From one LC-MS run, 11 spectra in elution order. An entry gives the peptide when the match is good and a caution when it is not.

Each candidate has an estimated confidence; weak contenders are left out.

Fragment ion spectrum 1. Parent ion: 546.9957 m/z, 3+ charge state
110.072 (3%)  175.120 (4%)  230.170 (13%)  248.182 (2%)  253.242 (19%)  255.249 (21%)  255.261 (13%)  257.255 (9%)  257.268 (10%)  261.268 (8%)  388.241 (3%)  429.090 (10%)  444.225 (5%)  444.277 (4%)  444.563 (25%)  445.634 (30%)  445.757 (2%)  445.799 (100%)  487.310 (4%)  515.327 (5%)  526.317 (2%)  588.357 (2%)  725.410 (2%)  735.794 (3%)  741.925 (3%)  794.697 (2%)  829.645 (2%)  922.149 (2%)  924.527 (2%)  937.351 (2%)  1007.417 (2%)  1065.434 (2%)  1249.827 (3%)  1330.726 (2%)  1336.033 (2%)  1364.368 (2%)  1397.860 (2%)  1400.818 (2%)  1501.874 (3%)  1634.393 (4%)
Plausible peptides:
1) [+229.1629]-SAVTHLK[+229.1629]PGDR (strong)
Modifications: a TMT 6/10/11-plex tag on the N-terminus and a TMT 6/10/11-plex tag on K7; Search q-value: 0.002; Protein's organism: Cyprinodon variegatus; Specificity: one end was not made by the enzyme; Order not fixed by the main ion series: S1-A2, L6-K7, P8-D10
Peak identities:
| m/z | ion |
|---|---|
| 110.072 | imm. H |
| 175.120 | y1 |
| 230.170 | tag ion |
| 388.241 | b2 |
| 444.225 | y4 |
| 487.310 | b3 |
| 526.317 | y7(2+) |
| 588.357 | b4 |
| 725.410 | b5 |

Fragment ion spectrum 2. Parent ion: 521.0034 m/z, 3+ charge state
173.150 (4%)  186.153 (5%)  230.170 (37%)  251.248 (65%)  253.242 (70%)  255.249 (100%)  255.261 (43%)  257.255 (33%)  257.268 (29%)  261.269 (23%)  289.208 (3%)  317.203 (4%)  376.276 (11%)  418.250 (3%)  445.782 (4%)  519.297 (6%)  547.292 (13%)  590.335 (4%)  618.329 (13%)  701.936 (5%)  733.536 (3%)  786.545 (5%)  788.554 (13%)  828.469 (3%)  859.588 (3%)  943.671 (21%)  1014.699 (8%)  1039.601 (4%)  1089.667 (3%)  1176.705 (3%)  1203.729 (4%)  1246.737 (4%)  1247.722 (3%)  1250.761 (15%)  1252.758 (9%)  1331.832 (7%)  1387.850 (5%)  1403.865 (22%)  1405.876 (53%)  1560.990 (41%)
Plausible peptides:
1) [+229.1629]-STEAPLK[+229.1629]K[+229.1629] (strong)
Modifications: a TMT 6/10/11-plex tag on the N-terminus, a TMT 6/10/11-plex tag on K7 and a TMT 6/10/11-plex tag on K8; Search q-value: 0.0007; Protein's organism: Cyprinodon variegatus; Specificity: one end was not made by the enzyme; Order not fixed by the main ion series: P5-L6
Peak identities:
| m/z | ion |
|---|---|
| 230.170 | tag ion |
| 289.208 | a1 |
| 317.203 | b1 |
| 376.276 | y1 |
| 418.250 | b2 |
| 519.297 | a3 |
| 547.292 | b3 |
| 590.335 | a4 |
| 618.329 | b4 |
| 733.536 | y2 |
| 828.469 | b6 |
| 943.671 | y4 |
| 1014.699 | y5 |
| 1560.990 | precursor |

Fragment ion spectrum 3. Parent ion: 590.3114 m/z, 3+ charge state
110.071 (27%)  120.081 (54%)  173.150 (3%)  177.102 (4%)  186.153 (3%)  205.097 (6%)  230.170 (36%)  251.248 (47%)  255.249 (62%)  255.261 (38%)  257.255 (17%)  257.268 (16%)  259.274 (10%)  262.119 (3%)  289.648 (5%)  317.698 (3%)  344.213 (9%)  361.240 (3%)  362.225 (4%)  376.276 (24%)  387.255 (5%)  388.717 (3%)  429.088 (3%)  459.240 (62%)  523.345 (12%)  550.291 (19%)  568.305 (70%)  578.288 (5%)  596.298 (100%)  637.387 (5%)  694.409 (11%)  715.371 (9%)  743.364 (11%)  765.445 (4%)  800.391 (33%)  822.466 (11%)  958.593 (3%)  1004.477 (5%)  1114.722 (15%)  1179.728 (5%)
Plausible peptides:
1) [+229.1629]-NN[+0.9840]HFGFGAGNFK[+229.1629] (very strong)
Modifications: a TMT 6/10/11-plex tag on the N-terminus, deamidation on N2 and a TMT 6/10/11-plex tag on K12; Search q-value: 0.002; Order not fixed by the main ion series: none
Peak identities:
| m/z | ion |
|---|---|
| 110.071 | imm. H |
| 120.081 | imm. F |
| 177.102 | int. FG-CO |
| 205.097 | int. FG |
| 230.170 | tag ion |
| 262.119 | int. NF |
| 289.648 | b3-H2O(2+) |
| 344.213 | b1 |
| 376.276 | y1 |
| 459.240 | b2 |
| 523.345 | y2 |
| 568.305 | a3 |
| 578.288 | b3-H2O |
| 596.298 | b3 |
| 637.387 | y3 |
| 694.409 | y4 |
| 715.371 | a4 |
| 743.364 | b4 |
| 765.445 | y5 |
| 800.391 | b5 |
| 822.466 | y6 |
| 1004.477 | b7 |

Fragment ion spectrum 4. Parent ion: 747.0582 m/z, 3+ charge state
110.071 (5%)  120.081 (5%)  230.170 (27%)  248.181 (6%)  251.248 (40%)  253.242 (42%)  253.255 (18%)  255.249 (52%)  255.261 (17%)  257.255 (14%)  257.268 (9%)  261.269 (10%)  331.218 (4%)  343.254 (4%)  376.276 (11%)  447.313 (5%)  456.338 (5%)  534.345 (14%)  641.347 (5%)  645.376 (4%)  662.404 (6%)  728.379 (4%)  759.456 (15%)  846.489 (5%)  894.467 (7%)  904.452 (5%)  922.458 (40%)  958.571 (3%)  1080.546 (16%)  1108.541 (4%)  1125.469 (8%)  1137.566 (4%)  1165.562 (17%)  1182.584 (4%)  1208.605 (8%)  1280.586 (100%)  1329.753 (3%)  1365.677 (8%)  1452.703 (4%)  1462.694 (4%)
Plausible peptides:
1) [+229.1629]-TYFSH[+57.0215]WGDLSPQSAK[+229.1629] (strong)
Modifications: a TMT 6/10/11-plex tag on the N-terminus, carbamidomethylation on H5 and a TMT 6/10/11-plex tag on K15; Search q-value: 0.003; Protein's organism: Cyprinodon variegatus; Order not fixed by the main ion series: Y2-F3
Peak identities:
| m/z | ion |
|---|---|
| 110.071 | imm. H |
| 120.081 | imm. F |
| 230.170 | tag ion |
| 331.218 | b1 |
| 376.276 | y1 |
| 447.313 | y2 |
| 534.345 | y3 |
| 641.347 | b3 |
| 645.376 | y4-NH3 |
| 662.404 | y4 |
| 728.379 | b4 |
| 759.456 | y5 |
| 846.489 | y6 |
| 894.467 | a5 |
| 904.452 | b5-H2O |
| 922.458 | b5 |
| 1080.546 | a6 |
| 1108.541 | b6 |
| 1137.566 | a7 |
| 1165.562 | b7 |
| 1280.586 | b8 |
| 1462.694 | b10-H2O |

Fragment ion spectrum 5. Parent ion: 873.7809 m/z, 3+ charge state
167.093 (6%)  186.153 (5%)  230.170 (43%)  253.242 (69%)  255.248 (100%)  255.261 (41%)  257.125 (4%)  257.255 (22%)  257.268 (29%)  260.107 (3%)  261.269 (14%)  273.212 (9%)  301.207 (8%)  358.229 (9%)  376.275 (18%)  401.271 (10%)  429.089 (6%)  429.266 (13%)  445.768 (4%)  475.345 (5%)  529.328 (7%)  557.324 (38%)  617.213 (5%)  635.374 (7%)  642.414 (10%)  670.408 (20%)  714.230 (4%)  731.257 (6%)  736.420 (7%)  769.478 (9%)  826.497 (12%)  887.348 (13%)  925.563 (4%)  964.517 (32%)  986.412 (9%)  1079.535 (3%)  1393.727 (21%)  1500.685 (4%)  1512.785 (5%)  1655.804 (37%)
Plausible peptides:
1) [+229.1629]-AGAQIVGVNC[+57.0215]H[+57.0215]FDPMTC[+57.0215]VK[+229.1629] (moderate)
Peak identities:
| m/z | ion |
|---|---|
| 230.170 | tag ion |
| 257.125 | int. GAQ |
| 273.212 | a1 |
| 301.207 | b1 |
| 358.229 | b2 |
| 376.275 | y1 |
| 401.271 | a3 |
| 429.266 | b3 |
| 475.345 | y2 |
| 529.328 | a4 |
| 557.324 | b4 |
| 617.213 | int. C[+57.0215]H[+57.0215]FD |
| 635.374 | y3 |
| 642.414 | a5 |
| 670.408 | b5 |
| 736.420 | y4 |
| 769.478 | b6 |
| 826.497 | b7 |
| 925.563 | b8 |
| 964.517 | y6 |
| 1079.535 | y7 |
| 1393.727 | b11 |
| 1655.804 | b13 |

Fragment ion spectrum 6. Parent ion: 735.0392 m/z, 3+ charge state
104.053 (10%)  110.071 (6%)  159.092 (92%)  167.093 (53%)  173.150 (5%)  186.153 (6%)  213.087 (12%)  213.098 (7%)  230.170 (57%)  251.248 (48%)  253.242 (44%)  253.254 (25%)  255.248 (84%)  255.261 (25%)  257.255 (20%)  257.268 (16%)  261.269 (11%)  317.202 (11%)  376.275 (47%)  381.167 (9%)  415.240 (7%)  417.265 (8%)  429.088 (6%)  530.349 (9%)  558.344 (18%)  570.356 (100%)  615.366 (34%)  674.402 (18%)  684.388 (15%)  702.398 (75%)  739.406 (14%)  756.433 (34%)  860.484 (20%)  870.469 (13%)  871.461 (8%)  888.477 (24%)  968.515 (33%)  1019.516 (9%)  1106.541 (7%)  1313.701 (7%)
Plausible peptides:
1) [+229.1629]-SQLGSWMSEPDWH[+57.0215]K[+229.1629] (moderate)
Peak identities:
| m/z | ion |
|---|---|
| 104.053 | imm. M |
| 110.071 | imm. H |
| 159.092 | imm. W |
| 213.087 | int. PD |
| 230.170 | tag ion |
| 317.202 | b1 |
| 376.275 | y1 |
| 381.167 | int. WH[+57.0215] |
| 417.265 | a2 |
| 530.349 | a3 |
| 558.344 | b3 |
| 570.356 | y2 |
| 615.366 | b4 |
| 674.402 | a5 |
| 684.388 | b5-H2O |
| 702.398 | b5 |
| 739.406 | y3-NH3 |
| 756.433 | y3 |
| 860.484 | a6 |
| 870.469 | b6-H2O |
| 871.461 | y4 |
| 888.477 | b6 |
| 968.515 | y5 |
| 1019.516 | b7 |
| 1106.541 | b8 |

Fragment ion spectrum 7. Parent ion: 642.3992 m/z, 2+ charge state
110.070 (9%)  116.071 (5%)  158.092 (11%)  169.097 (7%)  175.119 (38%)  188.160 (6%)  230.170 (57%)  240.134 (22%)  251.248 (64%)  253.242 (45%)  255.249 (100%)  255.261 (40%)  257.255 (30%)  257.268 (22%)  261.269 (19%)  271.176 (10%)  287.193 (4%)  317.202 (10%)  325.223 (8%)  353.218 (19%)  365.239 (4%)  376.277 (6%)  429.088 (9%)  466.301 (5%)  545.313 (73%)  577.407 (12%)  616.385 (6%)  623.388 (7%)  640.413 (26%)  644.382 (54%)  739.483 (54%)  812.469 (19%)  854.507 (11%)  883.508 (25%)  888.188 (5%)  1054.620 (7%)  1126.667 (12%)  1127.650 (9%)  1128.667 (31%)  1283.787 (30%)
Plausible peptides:
1) [+229.1629]-SLDVPAALLR (very strong)
Modifications: a TMT 6/10/11-plex tag on the N-terminus; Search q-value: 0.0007; Protein's organism: Cyprinodon variegatus; Specificity: one end was not made by the enzyme; Order not fixed by the main ion series: P5-A6
Peak identities:
| m/z | ion |
|---|---|
| 158.092 | y1-NH3 |
| 175.119 | y1 |
| 230.170 | tag ion |
| 240.134 | int. PAA |
| 271.176 | y2-NH3 |
| 317.202 | b1 |
| 353.218 | int. PAAL |
| 466.301 | int. PAALL |
| 545.313 | b3 |
| 616.385 | a4 |
| 623.388 | y6-NH3 |
| 640.413 | y6 |
| 644.382 | b4 |
| 739.483 | y7 |
| 812.469 | b6 |
| 854.507 | y8 |
| 883.508 | b7 |
| 1283.787 | precursor |

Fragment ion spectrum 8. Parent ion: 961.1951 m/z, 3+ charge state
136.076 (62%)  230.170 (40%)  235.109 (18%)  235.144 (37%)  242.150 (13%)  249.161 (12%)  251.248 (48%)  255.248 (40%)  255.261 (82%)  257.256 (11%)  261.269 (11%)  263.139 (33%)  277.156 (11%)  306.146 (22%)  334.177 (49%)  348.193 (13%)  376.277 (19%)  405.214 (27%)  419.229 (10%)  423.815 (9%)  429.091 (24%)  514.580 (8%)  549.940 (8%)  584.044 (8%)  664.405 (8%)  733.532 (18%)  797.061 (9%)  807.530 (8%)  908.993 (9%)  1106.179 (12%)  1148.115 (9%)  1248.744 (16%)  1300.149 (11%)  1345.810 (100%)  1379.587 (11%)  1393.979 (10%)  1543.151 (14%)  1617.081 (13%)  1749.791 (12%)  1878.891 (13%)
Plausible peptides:
1) YVAAYLLSALGGNENPEASDIK[+229.1629]K[+229.1629] (strong)
Modifications: a TMT 6/10/11-plex tag on K22 and a TMT 6/10/11-plex tag on K23; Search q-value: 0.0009; Protein's organism: Cyprinodon variegatus; Order not fixed by the main ion series: Y1-V2, Y5-L10, G11-N15, E17-D20
Peak identities:
| m/z | ion |
|---|---|
| 136.076 | imm. Y |
| 230.170 | tag ion |
| 235.109 | int. AY |
| 235.144 | a2 |
| 242.150 | int. VAA |
| 249.161 | int. YL-CO |
| 263.139 | b2 |
| 277.156 | int. YL |
| 306.146 | int. AAY |
| 334.177 | b3 |
| 348.193 | int. AYL |
| 376.277 | y1 |
| 405.214 | b4 |
| 419.229 | int. AAYL |
| 423.815 | y3(2+) |
| 664.405 | y8-H2O(2+) |
| 733.532 | y2 |
| 908.993 | y13(2+) |
| 1248.744 | y7 |
| 1345.810 | y8 |

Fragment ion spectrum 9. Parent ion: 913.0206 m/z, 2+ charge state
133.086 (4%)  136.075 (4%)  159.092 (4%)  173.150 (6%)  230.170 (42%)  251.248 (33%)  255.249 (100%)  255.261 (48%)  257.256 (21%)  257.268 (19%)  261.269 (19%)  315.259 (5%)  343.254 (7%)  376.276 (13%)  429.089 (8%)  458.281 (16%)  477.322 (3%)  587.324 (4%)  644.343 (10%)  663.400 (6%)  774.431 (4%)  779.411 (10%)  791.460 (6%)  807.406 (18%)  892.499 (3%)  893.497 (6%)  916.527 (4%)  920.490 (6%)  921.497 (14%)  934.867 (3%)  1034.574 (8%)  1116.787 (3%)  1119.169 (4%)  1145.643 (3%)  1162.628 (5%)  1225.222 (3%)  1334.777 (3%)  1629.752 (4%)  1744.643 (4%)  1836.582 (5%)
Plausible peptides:
1) [+229.1629]-LDEGYLIQWTK[+229.1629] picked at isotope +1 (very strong)
Modifications: a TMT 6/10/11-plex tag on the N-terminus and a TMT 6/10/11-plex tag on K11; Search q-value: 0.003; Protein's organism: Cyprinodon variegatus; Order not fixed by the main ion series: none
Peak identities:
| m/z | ion |
|---|---|
| 136.075 | imm. Y |
| 159.092 | imm. W |
| 230.170 | tag ion |
| 315.259 | a1 |
| 343.254 | b1 |
| 376.276 | y1 |
| 458.281 | b2 |
| 477.322 | y2 |
| 587.324 | b3 |
| 644.343 | b4 |
| 663.400 | y3 |
| 774.431 | y4-NH3 |
| 779.411 | a5 |
| 791.460 | y4 |
| 807.406 | b5 |
| 892.499 | a6 |
| 893.497 | a6 M+1 |
| 920.490 | b6 |
| 921.497 | b6 M+1 |

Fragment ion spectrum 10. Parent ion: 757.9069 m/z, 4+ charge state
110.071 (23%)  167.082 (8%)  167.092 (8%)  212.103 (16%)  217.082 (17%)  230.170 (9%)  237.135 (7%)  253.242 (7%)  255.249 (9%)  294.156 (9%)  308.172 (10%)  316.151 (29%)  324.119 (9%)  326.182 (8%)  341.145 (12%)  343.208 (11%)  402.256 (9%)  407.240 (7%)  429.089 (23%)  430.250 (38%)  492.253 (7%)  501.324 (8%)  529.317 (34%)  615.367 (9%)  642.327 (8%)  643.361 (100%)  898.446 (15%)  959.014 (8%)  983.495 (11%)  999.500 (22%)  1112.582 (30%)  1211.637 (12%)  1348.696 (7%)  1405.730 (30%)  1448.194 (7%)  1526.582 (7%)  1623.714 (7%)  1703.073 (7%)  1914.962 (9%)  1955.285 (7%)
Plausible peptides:
1) [+229.1629]-AEVNPNEVSEVIIGHVLTAGQGQNPAR (weak)
Peak identities:
| m/z | ion |
|---|---|
| 110.071 | imm. H |
| 212.103 | int. NP |
| 217.082 | int. SE |
| 230.170 | tag ion |
| 237.135 | int. HV |
| 294.156 | int. GHV |
| 308.172 | int. IGH |
| 316.151 | int. EVS |
| 326.182 | y3-NH3 |
| 341.145 | int. PNE |
| 343.208 | y3 |
| 402.256 | a2 |
| 407.240 | int. IGHV |
| 430.250 | b2 |
| 501.324 | a3 |
| 529.317 | b3 |
| 615.367 | a4 |
| 642.327 | y6 |
| 643.361 | b4 |
| 898.446 | y9 |
| 959.014 | b16(2+) |
| 983.495 | b7 |
| 999.500 | y10 |
| 1112.582 | y11 |
| 1211.637 | y12 |
| 1348.696 | y13 |
| 1405.730 | y14 |

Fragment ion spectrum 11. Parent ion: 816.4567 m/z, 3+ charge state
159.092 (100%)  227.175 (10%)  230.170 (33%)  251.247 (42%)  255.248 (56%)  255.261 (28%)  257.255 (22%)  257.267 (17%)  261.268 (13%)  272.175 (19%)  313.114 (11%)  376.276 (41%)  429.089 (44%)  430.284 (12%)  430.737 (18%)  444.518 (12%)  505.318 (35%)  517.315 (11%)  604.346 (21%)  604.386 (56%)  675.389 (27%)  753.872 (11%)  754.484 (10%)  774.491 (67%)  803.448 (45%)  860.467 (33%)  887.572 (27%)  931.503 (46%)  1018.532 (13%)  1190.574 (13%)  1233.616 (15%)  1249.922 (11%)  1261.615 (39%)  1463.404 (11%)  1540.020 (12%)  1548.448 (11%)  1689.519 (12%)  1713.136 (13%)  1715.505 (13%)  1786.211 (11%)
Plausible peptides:
1) [+229.1629]-SLSSAQGASN[+0.9840]GAWIIGIVEK[+229.1629] (strong)
Modifications: a TMT 6/10/11-plex tag on the N-terminus, deamidation on N10 and a TMT 6/10/11-plex tag on K20; Protein's organism: Cyprinodon variegatus; Order not fixed by the main ion series: S1-L2, N10-G11, W13-I14, G16-I17
Peak identities:
| m/z | ion |
|---|---|
| 159.092 | imm. W |
| 227.175 | int. II |
| 230.170 | tag ion |
| 376.276 | y1 |
| 430.284 | b2 |
| 505.318 | y2 |
| 517.315 | b3 |
| 604.346 | b4 |
| 604.386 | y3 |
| 675.389 | b5 |
| 774.491 | y5 |
| 803.448 | b6 |
| 860.467 | b7 |
| 887.572 | y6 |
| 931.503 | b8 |
| 1018.532 | b9 |
| 1190.574 | b11 |
| 1261.615 | b12 |

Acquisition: The sample was obtained from Cyprinodon variegatus. The study asks how the synthetic estrogen ethinyl estradiol changes the liver proteome of adult male sheepshead minnow. Fish were exposed to 100 ng/L ethinyl estradiol or a DMSO solvent control for 7 days. Five pools per treatment, each of three fish, were labelled in one TMT10-plex set and split into 8 fractions. Experimental condition: run type: fraction series; material: liver; sex: male; TMT mix: 5 ethinyl estradiol 100 ng/L pools and 5 solvent control (DMSO) pools; time: 7 days exposure. The enzyme used for digestion was trypsin. MS instrument: LTQ Orbitrap Elite.